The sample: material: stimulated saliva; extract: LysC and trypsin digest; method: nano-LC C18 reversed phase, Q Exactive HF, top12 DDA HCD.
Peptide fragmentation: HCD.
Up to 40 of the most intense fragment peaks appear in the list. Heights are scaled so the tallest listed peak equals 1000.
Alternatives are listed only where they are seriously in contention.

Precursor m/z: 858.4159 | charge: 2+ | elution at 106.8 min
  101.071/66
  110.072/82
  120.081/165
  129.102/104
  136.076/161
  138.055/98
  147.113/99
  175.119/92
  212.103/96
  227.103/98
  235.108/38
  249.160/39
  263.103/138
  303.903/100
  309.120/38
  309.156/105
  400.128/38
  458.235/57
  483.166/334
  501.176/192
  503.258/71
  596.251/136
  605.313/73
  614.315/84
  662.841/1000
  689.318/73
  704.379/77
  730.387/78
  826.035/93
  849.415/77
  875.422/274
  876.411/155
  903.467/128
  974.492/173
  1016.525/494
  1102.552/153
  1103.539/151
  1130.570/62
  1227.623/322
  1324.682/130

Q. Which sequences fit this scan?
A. FDEPPNPTNVEESLK (99%)

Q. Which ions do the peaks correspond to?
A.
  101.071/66 [?]
  110.072/82 [?]
  120.081/165 [F immonium]
  129.102/104 [y1-H2O]
  136.076/161 [?]
  138.055/98 [?]
  147.113/99 [y1]
  175.119/92 [?]
  212.103/96 [int PN]
  227.103/98 [int EP]
  235.108/38 [a2]
  249.160/39 [?]
  263.103/138 [b2]
  303.903/100 [?]
  309.120/38 [?]
  309.156/105 [int PPN]
  400.128/38 [?]
  458.235/57 [?]
  483.166/334 [?]
  501.176/192 [?]
  503.258/71 [?]
  596.251/136 [?]
  605.313/73 [y5]
  614.315/84 [y11^2]
  662.841/1000 [y12^2]
  689.318/73 [?]
  704.379/77 [y6]
  730.387/78 [?]
  826.035/93 [?]
  849.415/77 [?]
  875.422/274 [?]
  876.411/155 [?]
  903.467/128 [?]
  974.492/173 [?]
  1016.525/494 [y9]
  1102.552/153 [?]
  1103.539/151 [?]
  1130.570/62 [y10]
  1227.623/322 [y11]
  1324.682/130 [y12]

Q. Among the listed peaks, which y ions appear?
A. y1, y5, y6, y9, y10, y11 and y12.

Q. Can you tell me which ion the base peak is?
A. The peak at m/z 662.841 belongs to y12^2, i.e. the last 12 residues (PPNPTNVEESLK), charge 2+.